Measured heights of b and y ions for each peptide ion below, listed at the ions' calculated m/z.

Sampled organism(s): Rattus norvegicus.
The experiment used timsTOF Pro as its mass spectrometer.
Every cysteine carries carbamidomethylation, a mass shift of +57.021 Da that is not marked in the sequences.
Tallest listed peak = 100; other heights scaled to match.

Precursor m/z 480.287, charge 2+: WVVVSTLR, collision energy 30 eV
286.155 69 b2
476.283 49 y4
575.351 64 y5
674.420 96 y6
773.488 100 y7

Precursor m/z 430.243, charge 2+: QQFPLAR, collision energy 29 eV
246.156 23 y2
359.240 28 y3
456.293 100 y4
603.361 14 y5
731.420 35 y6

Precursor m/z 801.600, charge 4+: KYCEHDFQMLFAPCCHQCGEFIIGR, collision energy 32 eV
417.166 55 b6^2
540.269 34 y9^2
554.729 53 b8^2
620.250 31 b9^2
676.792 86 b10^2
718.298 27 b5
750.326 45 b11^2
785.844 63 b12^2
791.441 26 y7
817.355 30 y13^2
833.325 32 b6
852.874 33 y14^2
926.408 100 y15^2
980.393 27 b7
982.950 49 y16^2
1048.470 32 y17^2
1062.931 26 b16^2
1108.452 52 b8

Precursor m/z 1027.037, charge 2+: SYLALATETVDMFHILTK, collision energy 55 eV
251.103 71 b2
364.187 100 b3
435.224 56 b4
474.329 28 y4
548.308 36 b5
611.388 53 y5
619.345 51 b6
889.496 35 y7
1004.523 33 y8
1333.682 21 y11
1434.730 28 y12
1505.767 34 y13

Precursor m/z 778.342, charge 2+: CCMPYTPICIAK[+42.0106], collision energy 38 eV
260.160 41 y2
321.069 55 b2
373.245 43 y3
452.109 39 b3
533.275 40 y4
549.162 25 b4
646.359 48 y5
712.225 43 b5
743.412 75 y6
813.273 100 b6
844.460 33 y7
1023.410 56 b8
1104.576 52 y9
1183.440 35 b9
1296.524 69 b10
1367.562 29 b11

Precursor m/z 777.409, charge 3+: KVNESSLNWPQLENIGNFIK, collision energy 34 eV
260.197 14 y2
342.214 10 b3
346.211 7 y6^2
403.232 28 y7^2
407.265 16 y3
471.256 13 b4
521.308 8 y4
524.295 15 y9^2
529.767 23 b9^2
558.288 10 b5
578.293 16 b10^2
578.330 22 y5
636.851 100 y11^2
642.323 32 b11^2
645.320 17 b6
691.414 9 y6
698.865 9 b12^2
729.891 33 y12^2
758.404 10 b7
763.386 20 b13^2
786.912 3 y13^2
805.457 11 y7
820.407 16 b14^2
843.454 13 y14^2
872.447 68 b8
876.949 12 b15^2
930.486 9 y16^2
934.499 21 y8
962.482 15 b17^2
1036.016 22 b18^2
1047.583 16 y9
1052.029 12 y18^2
1058.526 71 b9
1092.558 13 b19^2
1155.579 4 b10
1175.642 4 y10
1272.695 23 y11
1283.638 4 b11
1396.722 5 b12

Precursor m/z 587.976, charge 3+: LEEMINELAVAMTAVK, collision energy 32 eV
317.218 100 y3
503.217 88 b4
549.307 25 y5
616.301 54 b5
620.344 19 y6
719.412 49 y7
730.344 40 b6
790.449 56 y8
859.387 76 b7

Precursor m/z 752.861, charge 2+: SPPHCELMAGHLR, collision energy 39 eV
482.283 100 y4
553.320 68 y5
684.361 77 y6
708.277 27 b6
821.361 65 b7
926.488 26 y8
1086.518 78 y9
1223.577 55 y10
1320.630 43 y11